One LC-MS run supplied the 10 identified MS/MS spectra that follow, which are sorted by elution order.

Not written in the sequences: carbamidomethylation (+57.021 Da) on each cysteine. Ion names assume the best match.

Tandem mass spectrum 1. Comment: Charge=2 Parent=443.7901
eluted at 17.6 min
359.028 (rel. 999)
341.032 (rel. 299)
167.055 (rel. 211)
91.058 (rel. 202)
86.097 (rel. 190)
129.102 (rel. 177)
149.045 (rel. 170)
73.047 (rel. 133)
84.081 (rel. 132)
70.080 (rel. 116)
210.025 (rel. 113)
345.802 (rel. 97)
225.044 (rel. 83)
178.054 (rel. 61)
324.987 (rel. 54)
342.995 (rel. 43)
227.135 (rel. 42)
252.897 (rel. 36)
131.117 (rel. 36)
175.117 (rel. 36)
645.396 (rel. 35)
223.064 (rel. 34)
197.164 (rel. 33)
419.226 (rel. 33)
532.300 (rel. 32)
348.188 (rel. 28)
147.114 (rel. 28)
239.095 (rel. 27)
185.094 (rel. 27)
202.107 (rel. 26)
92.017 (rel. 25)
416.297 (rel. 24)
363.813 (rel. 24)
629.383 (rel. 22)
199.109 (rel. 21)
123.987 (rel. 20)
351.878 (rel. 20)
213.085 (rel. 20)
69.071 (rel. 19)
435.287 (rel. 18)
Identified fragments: 84.081 = imm K-NH3; 86.097 = imm L/I; 129.102 = y(1)-H2O; 147.114 = y(1); 348.188 = y(4); 419.226 = y(5); 645.396 = y(7)
Sequence: KIILAGGSK
Reliability: strong, 90%
PTMs: none
Precursor mass error: +1.0 ppm
Share of listed intensity explained: 17%
Protein's organism: Streptococcus pneumoniae

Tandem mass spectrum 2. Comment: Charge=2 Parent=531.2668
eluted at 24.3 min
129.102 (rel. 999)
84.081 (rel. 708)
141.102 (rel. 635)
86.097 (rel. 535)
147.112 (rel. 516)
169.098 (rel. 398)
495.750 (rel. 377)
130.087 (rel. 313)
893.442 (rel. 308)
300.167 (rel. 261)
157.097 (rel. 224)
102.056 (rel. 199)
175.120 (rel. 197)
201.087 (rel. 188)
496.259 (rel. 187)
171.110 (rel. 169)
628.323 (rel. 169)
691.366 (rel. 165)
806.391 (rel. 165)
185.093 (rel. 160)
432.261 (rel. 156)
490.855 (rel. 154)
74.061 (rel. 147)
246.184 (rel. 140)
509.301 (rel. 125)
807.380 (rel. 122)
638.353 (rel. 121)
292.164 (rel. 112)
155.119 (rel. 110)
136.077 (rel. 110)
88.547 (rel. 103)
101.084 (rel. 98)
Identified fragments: 74.061 = imm T; 84.081 = imm K-NH3; 129.102 = y(1)-H2O; 130.087 = y(1)-NH3; 141.102 = a(2); 147.112 = y(1); 169.098 = b(2); 246.184 = y(2); 432.261 = y(3); 495.750 = y(9)²⁺; 691.366 = y(6); 806.391 = y(7); 893.442 = y(8)
Sequence: APSDTGTWVK
Reliability: very strong, 99%
PTMs: none
Precursor mass error: +0.1 ppm
Share of listed intensity explained: 60%
Protein's organism: Streptococcus pneumoniae

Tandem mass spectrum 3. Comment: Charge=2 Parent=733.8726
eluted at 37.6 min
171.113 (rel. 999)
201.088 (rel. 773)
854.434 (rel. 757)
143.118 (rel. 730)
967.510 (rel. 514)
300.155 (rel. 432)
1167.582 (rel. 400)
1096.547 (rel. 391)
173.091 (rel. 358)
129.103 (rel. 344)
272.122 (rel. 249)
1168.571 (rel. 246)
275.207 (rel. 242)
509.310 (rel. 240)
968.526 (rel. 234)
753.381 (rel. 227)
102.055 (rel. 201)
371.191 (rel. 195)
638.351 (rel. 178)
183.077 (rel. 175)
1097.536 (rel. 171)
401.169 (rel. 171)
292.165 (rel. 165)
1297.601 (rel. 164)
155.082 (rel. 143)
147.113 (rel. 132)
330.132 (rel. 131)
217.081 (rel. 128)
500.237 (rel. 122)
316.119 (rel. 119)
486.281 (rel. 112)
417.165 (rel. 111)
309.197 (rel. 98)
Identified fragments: 102.055 = imm E; 129.103 = y(1)-H2O; 143.118 = a(2); 147.113 = y(1); 171.113 = b(2); 173.091 = int. AE-CO; 183.077 = int. AE-H2O; 201.088 = int. AE; 217.081 = int. TD; 272.122 = int. AEA; 275.207 = y(2); 292.165 = int. YK; 300.155 = b(3); 330.132 = int. EAE; 371.191 = b(4); 401.169 = int. AEAE; 500.237 = b(5); 509.310 = y(4); 638.351 = y(5); 753.381 = y(6); 854.434 = y(7); 967.510 = y(8); 1096.547 = y(9); 1167.582 = y(10)
Sequence: VAEAELTDEAYKK
Reliability: very strong, 99%
PTMs: none
Precursor mass error: +0.4 ppm
Share of listed intensity explained: 85%
Protein's organism: Streptococcus pneumoniae

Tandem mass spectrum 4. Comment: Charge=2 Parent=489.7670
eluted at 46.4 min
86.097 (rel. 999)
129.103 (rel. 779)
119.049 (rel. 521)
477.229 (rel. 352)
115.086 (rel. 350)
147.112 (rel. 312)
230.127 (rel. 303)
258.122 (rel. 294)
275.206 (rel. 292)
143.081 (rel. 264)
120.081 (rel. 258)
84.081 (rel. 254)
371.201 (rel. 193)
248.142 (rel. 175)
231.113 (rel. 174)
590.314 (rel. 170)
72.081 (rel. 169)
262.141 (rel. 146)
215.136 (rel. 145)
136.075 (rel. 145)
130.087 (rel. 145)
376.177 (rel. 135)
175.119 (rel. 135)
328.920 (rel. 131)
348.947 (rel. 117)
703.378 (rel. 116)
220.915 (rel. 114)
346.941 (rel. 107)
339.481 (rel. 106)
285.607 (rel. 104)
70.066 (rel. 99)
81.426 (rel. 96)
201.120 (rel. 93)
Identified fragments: 84.081 = imm K-NH3; 86.097 = imm L/I; 120.081 = imm F; 129.103 = y(1)-H2O; 130.087 = y(1)-NH3; 147.112 = y(1); 215.136 = int. LT; 248.142 = a(2); 258.122 = b(2)-H2O; 262.141 = y(2); 371.201 = b(3)-H2O; 376.177 = y(3); 477.229 = y(4); 590.314 = y(5)
Sequence: QFILTNDK
Reliability: very strong, 99%
PTMs: none
Precursor mass error: +1.3 ppm
Share of listed intensity explained: 56%
Protein's organism: Streptococcus pneumoniae

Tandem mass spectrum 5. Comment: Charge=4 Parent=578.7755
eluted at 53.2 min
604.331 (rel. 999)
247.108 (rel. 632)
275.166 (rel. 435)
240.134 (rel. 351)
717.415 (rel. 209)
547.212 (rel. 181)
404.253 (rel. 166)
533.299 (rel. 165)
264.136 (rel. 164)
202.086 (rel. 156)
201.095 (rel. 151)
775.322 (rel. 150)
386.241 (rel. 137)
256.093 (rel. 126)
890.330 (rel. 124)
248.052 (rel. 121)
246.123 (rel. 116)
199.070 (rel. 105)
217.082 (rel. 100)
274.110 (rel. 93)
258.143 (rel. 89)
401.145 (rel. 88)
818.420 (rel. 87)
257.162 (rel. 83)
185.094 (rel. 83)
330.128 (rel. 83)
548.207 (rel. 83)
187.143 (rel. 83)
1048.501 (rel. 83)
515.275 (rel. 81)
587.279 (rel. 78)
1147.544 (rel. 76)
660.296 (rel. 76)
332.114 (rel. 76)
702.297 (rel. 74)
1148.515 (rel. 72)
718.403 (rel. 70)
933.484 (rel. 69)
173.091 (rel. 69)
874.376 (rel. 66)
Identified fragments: 199.070 = int. SE-H2O; 217.082 = int. SE; 258.143 = y(4)-H2O²⁺; 264.136 = a(2); 330.128 = int. VDD; 386.241 = y(3)-H2O; 404.253 = y(3); 515.275 = y(4)-H2O; 533.299 = y(4); 547.212 = b(5)-H2O; 548.207 = b(5)-NH3; 604.331 = y(5); 660.296 = b(6)-H2O; 717.415 = y(6); 775.322 = b(7)-H2O; 933.484 = y(8); 1048.501 = y(9)
Sequence: QYGSELDDKEVDDTIAEEKK
Reliability: strong, 90%
PTMs: none
Precursor mass error: +1.1 ppm
Share of listed intensity explained: 47%
Protein's organism: Streptococcus pneumoniae

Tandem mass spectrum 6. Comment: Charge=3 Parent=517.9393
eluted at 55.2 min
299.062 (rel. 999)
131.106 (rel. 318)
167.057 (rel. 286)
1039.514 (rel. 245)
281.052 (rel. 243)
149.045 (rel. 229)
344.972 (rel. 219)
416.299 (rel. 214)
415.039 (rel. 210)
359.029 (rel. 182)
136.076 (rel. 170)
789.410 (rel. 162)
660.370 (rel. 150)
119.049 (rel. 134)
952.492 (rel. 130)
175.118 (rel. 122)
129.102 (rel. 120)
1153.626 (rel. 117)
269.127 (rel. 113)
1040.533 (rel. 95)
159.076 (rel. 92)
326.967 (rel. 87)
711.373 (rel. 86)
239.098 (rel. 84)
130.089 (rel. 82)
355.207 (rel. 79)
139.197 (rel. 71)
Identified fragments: 129.102 = y(1)-H2O; 130.089 = y(1)-NH3; 136.076 = imm Y; 416.299 = y(3); 660.370 = y(5); 789.410 = y(6); 952.492 = y(7); 1039.514 = y(8)
Sequence: IQSALSYEEDLRK
Reliability: strong, 90%
PTMs: none
Precursor mass error: +1.3 ppm
Share of listed intensity explained: 25%
Protein's organism: Streptococcus pneumoniae

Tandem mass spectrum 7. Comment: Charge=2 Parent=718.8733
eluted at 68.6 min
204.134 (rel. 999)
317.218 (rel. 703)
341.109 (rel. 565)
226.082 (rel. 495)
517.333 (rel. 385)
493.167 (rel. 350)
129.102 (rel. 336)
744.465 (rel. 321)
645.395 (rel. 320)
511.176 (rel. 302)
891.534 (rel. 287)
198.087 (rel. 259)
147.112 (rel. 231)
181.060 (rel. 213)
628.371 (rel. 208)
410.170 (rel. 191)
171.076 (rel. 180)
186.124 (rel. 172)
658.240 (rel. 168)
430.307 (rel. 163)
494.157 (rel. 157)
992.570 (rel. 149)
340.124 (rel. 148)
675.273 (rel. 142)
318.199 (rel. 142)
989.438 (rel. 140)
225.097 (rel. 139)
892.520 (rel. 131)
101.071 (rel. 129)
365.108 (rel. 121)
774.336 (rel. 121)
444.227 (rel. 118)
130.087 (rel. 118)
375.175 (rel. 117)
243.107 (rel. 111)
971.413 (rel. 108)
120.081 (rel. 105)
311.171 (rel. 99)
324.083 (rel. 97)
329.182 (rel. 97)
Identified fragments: 101.071 = a(1); 120.081 = imm F; 129.102 = y(1)-H2O; 130.087 = y(1)-NH3; 147.112 = y(1); 186.124 = y(2)-H2O; 204.134 = y(2); 225.097 = b(2)-H2O; 226.082 = b(2)-NH3; 243.107 = b(2); 311.171 = int. QSI-H2O; 317.218 = y(3); 329.182 = int. QSI; 340.124 = b(3)-H2O; 341.109 = b(3)-NH3; 430.307 = y(4); 517.333 = y(5); 628.371 = y(6)-NH3; 645.395 = y(6); 675.273 = b(6)-H2O; 744.465 = y(7); 774.336 = b(7)-H2O; 891.534 = y(8); 989.438 = b(9)-H2O; 992.570 = y(9)
Sequence: QNDSTFVQSIIGK
Reliability: very strong, 99%
PTMs: none
Precursor mass error: +0.9 ppm
Share of listed intensity explained: 72%
Protein's organism: Streptococcus pneumoniae

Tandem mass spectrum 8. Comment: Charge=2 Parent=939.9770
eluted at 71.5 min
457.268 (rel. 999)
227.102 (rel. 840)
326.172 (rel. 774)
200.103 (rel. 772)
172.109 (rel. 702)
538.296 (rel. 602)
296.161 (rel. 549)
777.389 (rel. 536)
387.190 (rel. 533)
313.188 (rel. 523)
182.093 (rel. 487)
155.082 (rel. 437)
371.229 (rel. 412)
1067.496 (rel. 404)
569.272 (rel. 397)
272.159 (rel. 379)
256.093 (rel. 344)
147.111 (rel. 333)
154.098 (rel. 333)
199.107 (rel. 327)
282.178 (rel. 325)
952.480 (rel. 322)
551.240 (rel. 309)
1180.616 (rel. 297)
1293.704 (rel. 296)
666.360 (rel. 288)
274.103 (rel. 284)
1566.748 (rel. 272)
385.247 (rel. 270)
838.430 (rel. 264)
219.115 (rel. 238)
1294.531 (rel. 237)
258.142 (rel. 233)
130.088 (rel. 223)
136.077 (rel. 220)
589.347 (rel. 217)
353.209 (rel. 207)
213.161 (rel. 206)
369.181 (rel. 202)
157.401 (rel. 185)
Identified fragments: 130.088 = y(1)-NH3; 136.077 = imm Y; 147.111 = y(1); 172.109 = a(2); 182.093 = b(2)-H2O; 200.103 = b(2); 256.093 = int. GTD-H2O; 258.142 = y(2)-H2O; 272.159 = int. IGT; 274.103 = int. GTD; 296.161 = b(3)-NH3; 313.188 = b(3); 387.190 = int. IGTD; 538.296 = y(4); 838.430 = y(7); 952.480 = y(8); 1067.496 = y(9); 1566.748 = y(14)
Sequence: QAIGTDLLDNTAQYVEK
Reliability: strong, 90%
PTMs: none
Precursor mass error: +1.3 ppm
Share of listed intensity explained: 47%
Protein's organism: Streptococcus pneumoniae

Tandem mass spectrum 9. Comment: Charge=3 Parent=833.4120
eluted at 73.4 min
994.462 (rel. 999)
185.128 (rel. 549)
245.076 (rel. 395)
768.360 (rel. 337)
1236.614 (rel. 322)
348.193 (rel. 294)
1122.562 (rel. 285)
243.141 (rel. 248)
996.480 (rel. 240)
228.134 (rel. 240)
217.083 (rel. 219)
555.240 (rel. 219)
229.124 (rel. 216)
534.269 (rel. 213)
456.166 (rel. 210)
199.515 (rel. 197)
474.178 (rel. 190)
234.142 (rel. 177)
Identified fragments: 185.128 = b(2); 217.083 = int. ES; 228.134 = int. VQ; 234.142 = y(2); 245.076 = int. DE; 348.193 = y(3); 534.269 = y(4); 768.360 = y(6); 994.462 = y(8); 1122.562 = y(9); 1236.614 = y(10)
Sequence: ALDEQTVQYTLNKPESFWNSK
Reliability: strong, 90%
PTMs: none
Precursor mass error: +0.7 ppm
Share of listed intensity explained: 73%
Protein's organism: Streptococcus pneumoniae

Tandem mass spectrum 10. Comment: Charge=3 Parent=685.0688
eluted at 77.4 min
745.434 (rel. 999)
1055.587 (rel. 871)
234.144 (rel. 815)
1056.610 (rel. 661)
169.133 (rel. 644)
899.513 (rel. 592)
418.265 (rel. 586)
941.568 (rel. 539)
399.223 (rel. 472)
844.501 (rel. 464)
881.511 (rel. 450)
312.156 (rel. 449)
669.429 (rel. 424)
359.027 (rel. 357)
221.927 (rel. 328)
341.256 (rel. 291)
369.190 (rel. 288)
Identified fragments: 234.144 = y(2); 312.156 = int. PVD; 341.256 = b(3); 399.223 = int. DVLA; 418.265 = y(4); 669.429 = b(6); 745.434 = y(7); 844.501 = y(8); 881.511 = b(8)-H2O; 899.513 = b(8); 941.568 = y(9)
Sequence: KIVNTLETVGGPVDVLAISK
Reliability: strong, 90%
PTMs: none
Precursor mass error: +0.7 ppm
Share of listed intensity explained: 66%
Protein's organism: Streptococcus pneumoniae

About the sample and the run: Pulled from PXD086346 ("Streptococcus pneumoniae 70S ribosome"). Organism: Streptococcus pneumoniae TIGR4. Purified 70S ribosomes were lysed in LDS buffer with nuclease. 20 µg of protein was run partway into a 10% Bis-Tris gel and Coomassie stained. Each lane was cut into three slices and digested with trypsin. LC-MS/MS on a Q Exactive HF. Cleaved with trypsin. The data come from Q Exactive HF.